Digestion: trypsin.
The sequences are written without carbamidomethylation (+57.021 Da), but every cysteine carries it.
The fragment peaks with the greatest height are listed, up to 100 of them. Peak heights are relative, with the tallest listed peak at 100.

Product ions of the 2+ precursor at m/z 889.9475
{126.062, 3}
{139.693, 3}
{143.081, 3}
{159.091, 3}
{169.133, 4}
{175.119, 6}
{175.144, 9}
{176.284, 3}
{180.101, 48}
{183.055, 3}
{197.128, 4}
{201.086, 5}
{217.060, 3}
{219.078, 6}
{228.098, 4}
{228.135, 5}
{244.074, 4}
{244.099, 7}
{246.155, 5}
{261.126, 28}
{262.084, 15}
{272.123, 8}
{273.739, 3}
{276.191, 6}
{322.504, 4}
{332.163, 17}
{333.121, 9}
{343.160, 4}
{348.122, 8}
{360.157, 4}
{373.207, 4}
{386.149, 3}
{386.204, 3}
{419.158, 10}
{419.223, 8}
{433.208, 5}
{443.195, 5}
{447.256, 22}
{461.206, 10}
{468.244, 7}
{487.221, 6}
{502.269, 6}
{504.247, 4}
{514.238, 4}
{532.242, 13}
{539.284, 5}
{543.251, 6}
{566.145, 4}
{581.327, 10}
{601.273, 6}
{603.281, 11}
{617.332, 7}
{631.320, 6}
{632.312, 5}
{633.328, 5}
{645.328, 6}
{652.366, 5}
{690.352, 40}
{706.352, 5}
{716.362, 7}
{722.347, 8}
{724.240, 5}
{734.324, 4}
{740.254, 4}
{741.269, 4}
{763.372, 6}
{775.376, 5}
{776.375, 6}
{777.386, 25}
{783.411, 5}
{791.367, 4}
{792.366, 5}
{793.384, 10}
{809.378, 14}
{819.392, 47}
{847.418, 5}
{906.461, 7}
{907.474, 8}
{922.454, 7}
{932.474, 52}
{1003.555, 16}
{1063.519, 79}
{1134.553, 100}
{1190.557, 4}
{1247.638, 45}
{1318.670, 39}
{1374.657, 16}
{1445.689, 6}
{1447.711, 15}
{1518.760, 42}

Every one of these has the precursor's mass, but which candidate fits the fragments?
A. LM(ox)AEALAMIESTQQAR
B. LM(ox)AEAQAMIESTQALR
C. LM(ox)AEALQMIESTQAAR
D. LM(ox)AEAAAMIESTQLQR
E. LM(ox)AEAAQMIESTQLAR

It is A, LM(ox)AEALAMIESTQQAR. Matched b and y ions stand at 18 for A, 9 for B, 13 for C, 10 for D and 11 for E.

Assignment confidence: 99%
Peak labels: y1 (175.119), b2-CH4SO (197.128), internal AE (201.086), internal M(ox)A (219.078), y2 (246.155), b2 (261.126), internal AEA (272.123), b3 (332.163), internal M(ox)AE (348.122), internal M(ox)AEA (419.158), a4 (433.208), b4-H2O (443.195), b4 (461.206), b5-CH4SO (468.244), y4 (502.269), a5 (504.247), b5 (532.242), b6-CH4SO (581.327), a6 (617.332), b6 (645.328), b7-CH4SO (652.366), y6 (690.352), b7 (716.362), y7 (819.392), y8 (932.474), y9 (1063.519), y10 (1134.553), y11 (1247.638), y12 (1318.670), y13 (1447.711), y14 (1518.760)